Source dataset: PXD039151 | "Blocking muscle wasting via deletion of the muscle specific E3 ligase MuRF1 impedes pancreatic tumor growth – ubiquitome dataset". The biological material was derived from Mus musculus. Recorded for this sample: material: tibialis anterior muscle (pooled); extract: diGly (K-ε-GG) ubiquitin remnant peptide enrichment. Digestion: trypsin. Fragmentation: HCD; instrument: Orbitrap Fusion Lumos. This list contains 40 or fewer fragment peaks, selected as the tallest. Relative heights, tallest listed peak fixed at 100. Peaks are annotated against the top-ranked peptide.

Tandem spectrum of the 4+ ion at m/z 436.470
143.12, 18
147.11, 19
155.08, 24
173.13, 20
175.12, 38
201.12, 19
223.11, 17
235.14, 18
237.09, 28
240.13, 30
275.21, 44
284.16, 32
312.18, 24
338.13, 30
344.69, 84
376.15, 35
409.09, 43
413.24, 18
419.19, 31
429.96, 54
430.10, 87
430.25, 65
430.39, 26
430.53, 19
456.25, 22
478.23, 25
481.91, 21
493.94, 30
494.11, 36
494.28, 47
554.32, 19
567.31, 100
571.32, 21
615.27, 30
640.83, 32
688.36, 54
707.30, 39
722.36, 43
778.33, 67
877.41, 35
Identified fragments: 567.31 [y4+] | 275.21 [y2+] | 722.36 [y11++] | 877.41 [b7+] | 640.83 [y10++] | 284.16 [y4++] | 481.91 [y11+++] | 147.11 [y1+]
Match: EAVYEREEAVYEKK
Chance of being right: 90%
Calculated mass: 1741.8523 Da | Share of listed intensity explained: 23% | Bonds covered: 6 of 13 | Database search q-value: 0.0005 | Protein: Titin (Ttn, A2ASS6) | Organism: Mus musculus